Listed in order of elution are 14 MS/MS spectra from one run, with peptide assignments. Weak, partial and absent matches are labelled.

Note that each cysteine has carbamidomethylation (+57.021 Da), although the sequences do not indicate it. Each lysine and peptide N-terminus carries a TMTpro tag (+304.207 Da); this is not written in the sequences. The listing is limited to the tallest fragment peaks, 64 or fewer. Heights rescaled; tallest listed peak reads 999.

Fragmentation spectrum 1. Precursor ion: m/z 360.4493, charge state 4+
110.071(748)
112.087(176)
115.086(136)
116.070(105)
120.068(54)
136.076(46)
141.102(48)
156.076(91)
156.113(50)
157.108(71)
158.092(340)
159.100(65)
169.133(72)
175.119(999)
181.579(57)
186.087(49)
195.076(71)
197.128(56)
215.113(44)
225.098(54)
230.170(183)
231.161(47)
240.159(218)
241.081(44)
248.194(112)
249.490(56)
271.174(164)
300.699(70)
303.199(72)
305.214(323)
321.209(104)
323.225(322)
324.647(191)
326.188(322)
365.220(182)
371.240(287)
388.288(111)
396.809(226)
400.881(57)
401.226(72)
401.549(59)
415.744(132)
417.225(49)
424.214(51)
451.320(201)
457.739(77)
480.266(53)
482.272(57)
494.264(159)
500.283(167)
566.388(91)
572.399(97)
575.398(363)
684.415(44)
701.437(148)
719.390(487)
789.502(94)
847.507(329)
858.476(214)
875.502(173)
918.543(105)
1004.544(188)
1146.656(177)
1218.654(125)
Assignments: no assignments
Top hit: no peptide assigned

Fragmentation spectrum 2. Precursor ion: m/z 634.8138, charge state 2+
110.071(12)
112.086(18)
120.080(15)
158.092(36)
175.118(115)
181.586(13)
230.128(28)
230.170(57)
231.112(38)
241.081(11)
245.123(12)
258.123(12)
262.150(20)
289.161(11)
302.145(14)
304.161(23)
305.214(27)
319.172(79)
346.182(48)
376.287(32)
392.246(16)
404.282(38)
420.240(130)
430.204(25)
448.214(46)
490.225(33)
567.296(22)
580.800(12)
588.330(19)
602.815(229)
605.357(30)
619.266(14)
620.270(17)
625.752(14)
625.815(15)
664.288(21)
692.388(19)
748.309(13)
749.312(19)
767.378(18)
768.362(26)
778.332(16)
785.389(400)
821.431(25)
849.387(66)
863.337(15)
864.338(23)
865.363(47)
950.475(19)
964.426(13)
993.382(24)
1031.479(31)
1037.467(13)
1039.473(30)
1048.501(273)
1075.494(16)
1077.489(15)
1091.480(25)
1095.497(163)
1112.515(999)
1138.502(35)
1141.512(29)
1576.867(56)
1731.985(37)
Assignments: 175.118 [y1 +R], 289.161 [y2 +N], 849.387 [y8], 420.240 [b1 +D], 588.330 [b3 +PA], 158.092 [y1-NH3], 785.389 [y8-CH4SO], 1077.489 [b8-NH3], 392.246 [a1], 602.815 [precursor-CH4SO++], 112.086 [R-NH3 immonium], 305.214 [whole tag]
Top hit: DPASGTM[+15.9949]NR
Est. probability: 45%

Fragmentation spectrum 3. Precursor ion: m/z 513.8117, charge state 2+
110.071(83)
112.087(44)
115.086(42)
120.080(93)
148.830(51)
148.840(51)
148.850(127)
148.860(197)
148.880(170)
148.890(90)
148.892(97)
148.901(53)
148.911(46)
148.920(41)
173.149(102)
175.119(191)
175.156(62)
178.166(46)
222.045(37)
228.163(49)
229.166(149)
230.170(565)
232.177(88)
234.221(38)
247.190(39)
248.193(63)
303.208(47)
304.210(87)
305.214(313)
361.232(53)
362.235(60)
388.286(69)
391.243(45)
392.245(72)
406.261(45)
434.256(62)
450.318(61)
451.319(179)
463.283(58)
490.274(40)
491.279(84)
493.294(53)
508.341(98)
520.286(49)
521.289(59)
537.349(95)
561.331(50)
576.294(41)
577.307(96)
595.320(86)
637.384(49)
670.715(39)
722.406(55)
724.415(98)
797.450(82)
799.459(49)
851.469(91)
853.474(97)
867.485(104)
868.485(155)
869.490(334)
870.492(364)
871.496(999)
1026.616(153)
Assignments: no assignments
Top hit: no peptide assigned

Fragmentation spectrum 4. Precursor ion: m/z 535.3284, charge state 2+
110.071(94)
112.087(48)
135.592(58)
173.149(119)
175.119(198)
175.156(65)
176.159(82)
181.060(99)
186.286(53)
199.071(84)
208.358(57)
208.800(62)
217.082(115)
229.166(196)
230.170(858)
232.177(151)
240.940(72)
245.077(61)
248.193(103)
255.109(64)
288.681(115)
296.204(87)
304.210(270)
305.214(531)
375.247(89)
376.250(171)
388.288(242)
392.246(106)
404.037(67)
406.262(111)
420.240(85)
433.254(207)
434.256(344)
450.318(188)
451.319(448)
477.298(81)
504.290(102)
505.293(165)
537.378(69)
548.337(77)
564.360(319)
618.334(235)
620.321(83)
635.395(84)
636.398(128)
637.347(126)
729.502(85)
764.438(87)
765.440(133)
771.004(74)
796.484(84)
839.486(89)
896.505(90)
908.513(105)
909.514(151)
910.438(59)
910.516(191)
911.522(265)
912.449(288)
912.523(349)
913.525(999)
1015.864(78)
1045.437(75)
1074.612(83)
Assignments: no assignments
Top hit: unassigned

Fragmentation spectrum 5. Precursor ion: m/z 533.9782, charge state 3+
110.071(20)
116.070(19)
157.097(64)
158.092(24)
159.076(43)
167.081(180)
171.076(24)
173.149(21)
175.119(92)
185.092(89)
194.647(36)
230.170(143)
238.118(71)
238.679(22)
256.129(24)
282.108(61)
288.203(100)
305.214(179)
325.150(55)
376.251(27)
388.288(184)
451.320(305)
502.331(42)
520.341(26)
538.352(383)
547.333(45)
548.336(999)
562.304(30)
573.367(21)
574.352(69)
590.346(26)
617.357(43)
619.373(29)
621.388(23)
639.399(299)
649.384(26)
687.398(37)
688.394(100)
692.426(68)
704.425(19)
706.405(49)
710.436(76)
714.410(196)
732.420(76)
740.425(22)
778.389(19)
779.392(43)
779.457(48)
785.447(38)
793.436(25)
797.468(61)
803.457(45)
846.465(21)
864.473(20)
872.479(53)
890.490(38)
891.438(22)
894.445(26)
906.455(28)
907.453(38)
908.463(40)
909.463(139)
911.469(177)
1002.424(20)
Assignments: no assignments
Top hit: unidentified

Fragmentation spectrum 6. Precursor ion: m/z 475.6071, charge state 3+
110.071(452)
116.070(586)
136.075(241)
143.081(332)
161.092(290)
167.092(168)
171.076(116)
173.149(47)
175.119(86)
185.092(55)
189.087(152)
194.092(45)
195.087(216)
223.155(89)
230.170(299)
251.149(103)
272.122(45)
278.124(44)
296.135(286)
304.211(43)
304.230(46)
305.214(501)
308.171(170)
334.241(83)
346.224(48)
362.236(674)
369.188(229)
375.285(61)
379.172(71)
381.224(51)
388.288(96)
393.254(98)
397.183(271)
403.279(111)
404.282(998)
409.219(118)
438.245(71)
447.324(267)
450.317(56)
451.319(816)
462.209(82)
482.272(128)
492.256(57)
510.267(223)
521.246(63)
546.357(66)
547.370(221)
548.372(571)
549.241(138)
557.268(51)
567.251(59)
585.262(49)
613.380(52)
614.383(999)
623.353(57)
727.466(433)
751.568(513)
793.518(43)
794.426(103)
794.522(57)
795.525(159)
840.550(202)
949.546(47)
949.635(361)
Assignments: no assignments
Top hit: unassigned

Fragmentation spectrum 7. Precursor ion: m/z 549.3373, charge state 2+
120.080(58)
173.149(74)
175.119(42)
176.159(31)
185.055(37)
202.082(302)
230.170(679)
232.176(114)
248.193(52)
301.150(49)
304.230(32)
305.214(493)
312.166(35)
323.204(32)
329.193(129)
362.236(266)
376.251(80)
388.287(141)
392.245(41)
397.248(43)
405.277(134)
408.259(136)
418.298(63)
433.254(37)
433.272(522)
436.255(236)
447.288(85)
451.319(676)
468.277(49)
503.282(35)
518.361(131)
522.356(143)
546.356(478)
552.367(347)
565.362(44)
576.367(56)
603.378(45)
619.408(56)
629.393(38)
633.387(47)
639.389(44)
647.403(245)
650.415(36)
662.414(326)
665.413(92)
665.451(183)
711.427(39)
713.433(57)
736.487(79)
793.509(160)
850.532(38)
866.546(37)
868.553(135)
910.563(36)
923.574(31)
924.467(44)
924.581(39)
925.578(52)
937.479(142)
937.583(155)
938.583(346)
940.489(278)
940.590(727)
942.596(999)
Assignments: no assignments
Top hit: none found

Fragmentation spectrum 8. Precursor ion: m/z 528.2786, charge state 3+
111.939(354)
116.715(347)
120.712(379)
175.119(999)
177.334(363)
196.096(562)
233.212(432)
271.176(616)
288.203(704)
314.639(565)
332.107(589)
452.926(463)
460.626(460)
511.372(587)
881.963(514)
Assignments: no assignments
Top hit: no peptide assigned

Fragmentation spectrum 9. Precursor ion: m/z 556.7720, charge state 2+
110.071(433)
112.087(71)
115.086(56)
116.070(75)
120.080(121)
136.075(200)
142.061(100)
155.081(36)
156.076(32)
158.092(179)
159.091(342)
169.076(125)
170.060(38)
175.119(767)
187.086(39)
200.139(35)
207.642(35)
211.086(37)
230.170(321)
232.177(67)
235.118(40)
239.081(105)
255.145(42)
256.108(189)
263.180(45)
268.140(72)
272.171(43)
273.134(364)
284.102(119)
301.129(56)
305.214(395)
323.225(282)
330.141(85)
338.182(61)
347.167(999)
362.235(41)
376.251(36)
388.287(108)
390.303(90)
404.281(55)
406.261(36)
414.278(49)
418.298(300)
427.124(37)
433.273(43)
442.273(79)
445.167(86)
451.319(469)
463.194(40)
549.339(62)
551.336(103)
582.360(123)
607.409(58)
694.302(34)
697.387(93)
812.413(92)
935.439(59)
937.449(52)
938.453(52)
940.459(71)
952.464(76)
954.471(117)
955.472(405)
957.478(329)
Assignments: no assignments
Top hit: no peptide assigned

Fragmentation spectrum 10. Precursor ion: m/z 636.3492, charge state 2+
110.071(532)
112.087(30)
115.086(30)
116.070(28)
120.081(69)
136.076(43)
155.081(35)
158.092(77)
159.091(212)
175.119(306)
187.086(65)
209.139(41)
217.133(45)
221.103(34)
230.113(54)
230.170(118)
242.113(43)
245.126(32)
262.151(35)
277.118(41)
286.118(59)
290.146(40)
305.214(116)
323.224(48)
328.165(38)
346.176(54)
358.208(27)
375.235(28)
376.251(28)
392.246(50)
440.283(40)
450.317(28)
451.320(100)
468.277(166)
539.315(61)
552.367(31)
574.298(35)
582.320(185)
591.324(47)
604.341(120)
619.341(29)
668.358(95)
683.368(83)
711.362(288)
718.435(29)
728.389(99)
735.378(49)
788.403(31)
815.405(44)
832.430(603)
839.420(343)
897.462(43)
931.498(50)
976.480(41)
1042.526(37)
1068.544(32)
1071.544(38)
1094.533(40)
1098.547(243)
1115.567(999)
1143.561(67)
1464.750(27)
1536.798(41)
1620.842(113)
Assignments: 175.119 [y1 +R], 262.151 [y2 +S], 375.235 [y3 +L], 604.341 [y5 +TQ], 392.246 [b1 +S], 539.315 [b2 +F], 668.358 [b3 +E], 897.462 [b5 +TQ], 158.092 [y1-NH3], 245.126 [y2-NH3], 358.208 [y3-NH3], 112.087 [R-NH3 immonium], 120.081 [F immonium], 305.214 [whole tag]
Top hit: SFETQLSR
Est. probability: 80%

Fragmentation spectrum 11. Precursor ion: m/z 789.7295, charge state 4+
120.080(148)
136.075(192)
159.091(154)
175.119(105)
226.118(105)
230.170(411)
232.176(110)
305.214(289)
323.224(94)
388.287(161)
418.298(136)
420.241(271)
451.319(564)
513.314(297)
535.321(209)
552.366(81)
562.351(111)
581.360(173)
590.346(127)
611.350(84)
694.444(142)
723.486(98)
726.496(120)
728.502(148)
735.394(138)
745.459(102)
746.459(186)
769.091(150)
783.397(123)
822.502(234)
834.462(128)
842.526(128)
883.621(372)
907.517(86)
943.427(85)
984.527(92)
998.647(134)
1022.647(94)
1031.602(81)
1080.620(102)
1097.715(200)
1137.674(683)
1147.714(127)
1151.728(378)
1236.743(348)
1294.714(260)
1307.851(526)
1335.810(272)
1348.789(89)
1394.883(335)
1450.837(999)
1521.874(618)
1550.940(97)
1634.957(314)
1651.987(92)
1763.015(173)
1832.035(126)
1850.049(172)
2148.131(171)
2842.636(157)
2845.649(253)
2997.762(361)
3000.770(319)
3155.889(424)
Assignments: no assignments
Top hit: no confident match

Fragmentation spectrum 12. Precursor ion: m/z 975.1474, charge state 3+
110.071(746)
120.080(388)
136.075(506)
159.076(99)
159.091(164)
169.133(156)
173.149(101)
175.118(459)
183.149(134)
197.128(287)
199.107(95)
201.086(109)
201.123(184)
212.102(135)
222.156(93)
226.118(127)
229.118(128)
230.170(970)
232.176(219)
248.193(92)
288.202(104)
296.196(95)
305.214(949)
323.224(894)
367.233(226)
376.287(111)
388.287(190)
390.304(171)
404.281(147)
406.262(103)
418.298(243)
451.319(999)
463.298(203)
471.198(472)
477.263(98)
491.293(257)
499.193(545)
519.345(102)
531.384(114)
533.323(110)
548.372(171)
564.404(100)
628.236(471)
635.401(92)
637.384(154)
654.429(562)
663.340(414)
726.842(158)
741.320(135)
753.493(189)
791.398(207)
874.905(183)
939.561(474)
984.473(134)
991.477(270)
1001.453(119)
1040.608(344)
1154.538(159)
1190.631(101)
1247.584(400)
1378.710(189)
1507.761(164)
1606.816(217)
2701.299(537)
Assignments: no assignments
Top hit: unassigned

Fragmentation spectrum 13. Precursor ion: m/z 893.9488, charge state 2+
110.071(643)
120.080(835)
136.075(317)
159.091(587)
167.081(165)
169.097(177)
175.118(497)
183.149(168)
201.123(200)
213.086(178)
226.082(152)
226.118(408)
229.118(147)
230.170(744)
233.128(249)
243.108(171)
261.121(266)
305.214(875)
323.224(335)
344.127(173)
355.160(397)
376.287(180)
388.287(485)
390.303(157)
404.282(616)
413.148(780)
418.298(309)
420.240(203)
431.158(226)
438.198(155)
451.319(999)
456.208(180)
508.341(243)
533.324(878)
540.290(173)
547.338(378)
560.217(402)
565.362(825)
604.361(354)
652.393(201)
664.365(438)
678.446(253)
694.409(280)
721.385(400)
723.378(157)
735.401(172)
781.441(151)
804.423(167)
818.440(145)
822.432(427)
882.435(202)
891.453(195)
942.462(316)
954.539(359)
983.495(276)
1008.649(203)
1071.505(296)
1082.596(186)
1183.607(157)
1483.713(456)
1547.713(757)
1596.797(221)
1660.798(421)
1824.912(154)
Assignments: no assignments
Top hit: no peptide assigned

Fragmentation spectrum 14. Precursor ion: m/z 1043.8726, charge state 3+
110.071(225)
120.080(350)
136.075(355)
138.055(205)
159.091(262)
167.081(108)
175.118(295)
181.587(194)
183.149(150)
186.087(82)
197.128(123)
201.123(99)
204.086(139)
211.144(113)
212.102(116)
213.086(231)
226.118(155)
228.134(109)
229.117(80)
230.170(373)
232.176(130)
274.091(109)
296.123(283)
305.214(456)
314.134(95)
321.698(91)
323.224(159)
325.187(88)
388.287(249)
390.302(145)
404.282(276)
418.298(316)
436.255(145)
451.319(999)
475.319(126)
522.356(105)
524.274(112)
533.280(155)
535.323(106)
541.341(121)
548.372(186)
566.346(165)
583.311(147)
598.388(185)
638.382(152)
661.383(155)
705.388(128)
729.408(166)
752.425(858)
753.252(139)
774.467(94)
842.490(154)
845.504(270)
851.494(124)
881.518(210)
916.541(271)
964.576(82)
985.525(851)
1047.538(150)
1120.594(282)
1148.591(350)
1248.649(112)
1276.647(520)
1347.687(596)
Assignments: no assignments
Top hit: none found

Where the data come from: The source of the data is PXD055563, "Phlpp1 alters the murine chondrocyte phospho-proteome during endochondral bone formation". The sample originates from Mus musculus. The study asks whether the phosphatases Phlpp1 and Phlpp2 regulate endochondral ossification and how their loss changes chondrocyte signaling. Chondrocytes from wild type, Phlpp1-/-, Phlpp2-/- and Phlpp1/2 double knockout mice were profiled by TMTpro-multiplexed total and phospho-proteomics, alongside transcriptomics. Cell lysis in SDS/TEAB, S-trap trypsin digestion, TMTpro labelling, basic pH fractionation into 12 concatenated fractions; part analysed as total proteome, rest Fe-NTA phosphopeptide enriched; nanoLC C18 120 min gradient, Orbitrap Eclipse DDA. Sample details: material: chondrocytes; extract: total protein (unenriched); fraction: 01. The protein sample was treated with trypsin for digestion.